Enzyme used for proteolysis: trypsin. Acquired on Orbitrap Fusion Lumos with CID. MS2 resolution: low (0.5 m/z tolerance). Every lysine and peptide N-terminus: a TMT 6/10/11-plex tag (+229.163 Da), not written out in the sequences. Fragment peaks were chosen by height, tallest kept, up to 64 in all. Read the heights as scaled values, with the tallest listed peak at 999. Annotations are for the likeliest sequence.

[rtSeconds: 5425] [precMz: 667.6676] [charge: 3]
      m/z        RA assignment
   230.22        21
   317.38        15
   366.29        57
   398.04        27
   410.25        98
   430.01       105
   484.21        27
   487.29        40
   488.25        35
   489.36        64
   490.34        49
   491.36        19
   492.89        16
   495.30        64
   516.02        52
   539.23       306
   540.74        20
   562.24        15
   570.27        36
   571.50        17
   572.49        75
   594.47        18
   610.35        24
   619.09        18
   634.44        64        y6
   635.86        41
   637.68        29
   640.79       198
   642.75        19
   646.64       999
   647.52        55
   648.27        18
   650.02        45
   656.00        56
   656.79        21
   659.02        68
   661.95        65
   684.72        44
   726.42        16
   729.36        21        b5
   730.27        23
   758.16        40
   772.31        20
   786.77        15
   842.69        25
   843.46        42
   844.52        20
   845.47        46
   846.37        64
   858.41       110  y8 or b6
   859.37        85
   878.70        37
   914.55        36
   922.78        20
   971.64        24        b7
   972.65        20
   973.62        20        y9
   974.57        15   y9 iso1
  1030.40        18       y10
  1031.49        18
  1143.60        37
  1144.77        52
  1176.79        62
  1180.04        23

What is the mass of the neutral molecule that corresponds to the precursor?
Neutral mass: 1999.981 Da; formula: (m/z − 1.00728) × 3.

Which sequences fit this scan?
AEIEGEIGDSHM(+15.99)GLAAR
Reliability: 99%

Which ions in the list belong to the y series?
y6, y9 and y10.

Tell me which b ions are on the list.
b5 and b7.